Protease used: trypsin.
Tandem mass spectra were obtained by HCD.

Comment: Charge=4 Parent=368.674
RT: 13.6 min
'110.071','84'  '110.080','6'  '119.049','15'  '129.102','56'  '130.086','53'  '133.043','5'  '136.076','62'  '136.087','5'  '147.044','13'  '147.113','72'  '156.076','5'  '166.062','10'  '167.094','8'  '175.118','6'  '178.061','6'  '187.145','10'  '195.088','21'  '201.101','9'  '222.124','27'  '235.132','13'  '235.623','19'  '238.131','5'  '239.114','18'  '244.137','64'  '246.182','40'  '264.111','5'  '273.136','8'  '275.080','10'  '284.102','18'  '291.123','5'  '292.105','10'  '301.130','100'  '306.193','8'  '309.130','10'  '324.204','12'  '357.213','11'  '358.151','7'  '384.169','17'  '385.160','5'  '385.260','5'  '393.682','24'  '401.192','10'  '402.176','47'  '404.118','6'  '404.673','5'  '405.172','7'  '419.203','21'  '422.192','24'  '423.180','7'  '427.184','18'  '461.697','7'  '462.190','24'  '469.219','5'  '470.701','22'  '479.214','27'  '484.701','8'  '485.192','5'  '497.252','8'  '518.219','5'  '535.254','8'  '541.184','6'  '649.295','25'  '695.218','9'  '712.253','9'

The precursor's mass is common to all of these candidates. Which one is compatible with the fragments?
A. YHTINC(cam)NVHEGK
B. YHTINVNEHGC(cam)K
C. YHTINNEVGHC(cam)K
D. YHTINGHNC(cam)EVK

Candidate D.

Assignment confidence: 99%
Ion assignments:
301.13 b2
110.07 imm H
147.11 y1
136.08 imm Y
129.10 y1-H2O
130.09 y1-NH3
402.18 b3
246.18 y2
479.21 y8²⁺
649.30 y5
422.19 y7²⁺
393.68 y6²⁺
470.70 y8-NH3²⁺
195.09 int GH
239.11 int HT
384.17 b3-H2O
357.21 y3-H2O
275.08 int NC(cam)
309.13 int NGH
167.09 int GH-CO
273.14 a2
497.25 b4-H2O
535.25 y4
541.18 int HNC(cam)E
469.22 b8²⁺
133.04 imm C(cam)